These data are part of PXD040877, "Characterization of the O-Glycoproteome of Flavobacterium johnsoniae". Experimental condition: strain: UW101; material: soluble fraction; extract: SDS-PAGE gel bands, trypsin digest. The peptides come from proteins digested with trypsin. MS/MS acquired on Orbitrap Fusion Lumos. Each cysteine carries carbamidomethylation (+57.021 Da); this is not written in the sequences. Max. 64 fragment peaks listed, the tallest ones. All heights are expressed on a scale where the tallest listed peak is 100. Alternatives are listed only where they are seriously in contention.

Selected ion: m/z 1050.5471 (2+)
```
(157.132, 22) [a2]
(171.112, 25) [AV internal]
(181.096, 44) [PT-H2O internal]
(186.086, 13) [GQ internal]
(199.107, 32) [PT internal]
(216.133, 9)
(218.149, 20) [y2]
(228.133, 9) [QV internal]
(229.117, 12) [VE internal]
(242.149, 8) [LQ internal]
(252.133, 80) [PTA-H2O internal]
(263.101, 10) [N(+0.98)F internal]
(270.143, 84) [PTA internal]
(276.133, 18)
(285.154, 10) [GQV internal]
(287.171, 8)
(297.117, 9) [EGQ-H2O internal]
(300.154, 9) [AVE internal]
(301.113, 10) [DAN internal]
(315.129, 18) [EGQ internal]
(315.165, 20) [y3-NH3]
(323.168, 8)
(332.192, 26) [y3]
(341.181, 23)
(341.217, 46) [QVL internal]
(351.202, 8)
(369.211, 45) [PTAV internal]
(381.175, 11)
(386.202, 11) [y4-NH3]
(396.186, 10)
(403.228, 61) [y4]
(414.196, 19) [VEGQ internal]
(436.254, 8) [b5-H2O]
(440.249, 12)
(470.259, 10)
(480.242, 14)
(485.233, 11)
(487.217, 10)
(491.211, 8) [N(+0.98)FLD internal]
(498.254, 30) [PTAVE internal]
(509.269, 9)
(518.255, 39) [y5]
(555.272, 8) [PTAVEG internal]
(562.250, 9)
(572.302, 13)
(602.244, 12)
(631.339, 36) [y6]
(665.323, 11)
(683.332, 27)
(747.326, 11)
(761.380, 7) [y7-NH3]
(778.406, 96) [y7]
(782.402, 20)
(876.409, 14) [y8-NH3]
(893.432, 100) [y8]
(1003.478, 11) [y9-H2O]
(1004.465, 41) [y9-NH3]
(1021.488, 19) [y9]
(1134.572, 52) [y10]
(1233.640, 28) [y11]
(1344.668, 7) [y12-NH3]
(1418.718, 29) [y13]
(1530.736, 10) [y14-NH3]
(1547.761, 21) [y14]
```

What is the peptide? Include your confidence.
AIPTAVEGQVLQN(+0.98)FLDANAK
Confidence: secure, 99%

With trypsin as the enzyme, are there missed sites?
Missed sites: 0.

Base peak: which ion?
Assignment for m/z 893.432: y8, i.e. the last 8 residues (NFLDANAK), charge 1+.

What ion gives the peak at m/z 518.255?
m/z 518.255 represents y5, namely the last 5 residues (DANAK), charge 1+.

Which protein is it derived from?
Uncharacterized protein (Fjoh_2897, A5FFV3), residues 115 to 134.